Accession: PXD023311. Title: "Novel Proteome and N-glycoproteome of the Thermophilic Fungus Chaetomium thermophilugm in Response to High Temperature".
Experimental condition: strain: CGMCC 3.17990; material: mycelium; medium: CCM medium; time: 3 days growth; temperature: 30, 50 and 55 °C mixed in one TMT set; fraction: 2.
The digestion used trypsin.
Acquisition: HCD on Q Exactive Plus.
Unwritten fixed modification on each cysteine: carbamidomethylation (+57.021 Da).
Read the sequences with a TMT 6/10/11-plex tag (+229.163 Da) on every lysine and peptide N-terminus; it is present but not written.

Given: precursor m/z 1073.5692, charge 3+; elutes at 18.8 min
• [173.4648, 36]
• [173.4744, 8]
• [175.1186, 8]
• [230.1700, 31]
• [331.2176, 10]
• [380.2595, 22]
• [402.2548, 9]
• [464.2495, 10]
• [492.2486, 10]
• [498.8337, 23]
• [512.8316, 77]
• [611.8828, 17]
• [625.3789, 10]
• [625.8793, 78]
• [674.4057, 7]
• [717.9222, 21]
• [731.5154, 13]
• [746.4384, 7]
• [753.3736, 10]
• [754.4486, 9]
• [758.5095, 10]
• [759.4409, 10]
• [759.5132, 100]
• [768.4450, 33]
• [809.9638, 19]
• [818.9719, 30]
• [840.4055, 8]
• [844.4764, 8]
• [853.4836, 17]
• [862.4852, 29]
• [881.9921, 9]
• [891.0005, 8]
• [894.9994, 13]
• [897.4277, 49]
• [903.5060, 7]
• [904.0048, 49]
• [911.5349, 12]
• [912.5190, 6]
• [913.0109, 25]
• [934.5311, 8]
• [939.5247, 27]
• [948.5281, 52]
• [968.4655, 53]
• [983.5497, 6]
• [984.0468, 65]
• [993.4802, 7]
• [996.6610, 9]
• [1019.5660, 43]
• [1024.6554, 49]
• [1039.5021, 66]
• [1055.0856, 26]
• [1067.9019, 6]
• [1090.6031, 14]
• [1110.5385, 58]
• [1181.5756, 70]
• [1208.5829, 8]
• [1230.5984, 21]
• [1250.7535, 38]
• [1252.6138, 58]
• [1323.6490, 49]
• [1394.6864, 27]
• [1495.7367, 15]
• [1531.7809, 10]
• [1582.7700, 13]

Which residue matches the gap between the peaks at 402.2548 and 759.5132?
Measured gap 357.2584 versus residue mass 357.2579: a match to lysine (K) with a TMT 6/10/11-plex tag.

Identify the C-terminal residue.
Residue: arginine (R).

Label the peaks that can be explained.
175.1186 = y1 | 230.1700 = whole tag | 331.2176 = b1 | 380.2595 = b3²⁺ | 402.2548 = b2 | 464.2495 = y4 | 492.2486 = int PPAPE | 512.8316 = b6²⁺ | 625.8793 = b8²⁺ | 674.4057 = b9²⁺ | 717.9222 = b10²⁺ | 731.5154 = a3 | 753.3736 = y7 | 759.4409 = b11-H2O²⁺ | 759.5132 = b3 | 768.4450 = b11²⁺ | 809.9638 = b12-H2O²⁺ | 818.9719 = b12²⁺ | 840.4055 = y8 | 853.4836 = b13-H2O²⁺ | 862.4852 = b13²⁺ | 897.4277 = y9 | 904.0048 = b14-H2O²⁺ | 913.0109 = b14²⁺ | 939.5247 = b15-H2O²⁺ | 948.5281 = b15²⁺ | 968.4655 = y10 | 984.0468 = b16²⁺ | 996.6610 = a6 | 1019.5660 = b17²⁺ | 1024.6554 = b6 | 1039.5021 = y11 | 1055.0856 = b18²⁺ | 1067.9019 = precursor-NH3³⁺ | 1090.6031 = b19²⁺ | 1110.5385 = y12 | 1181.5756 = y13 | 1230.5984 = y27²⁺ | 1250.7535 = b8 | 1252.6138 = y14 | 1323.6490 = y15 | 1394.6864 = y16 | 1495.7367 = y17 | 1582.7700 = y18

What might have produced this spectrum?
TAKPPAPEPSTTSTAAAAAAAGSSTTTTSR [0.99]

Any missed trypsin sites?
No missed cleavages.

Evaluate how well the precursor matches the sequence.
theoretical_mz=1073.5683; error=+0.8 ppm.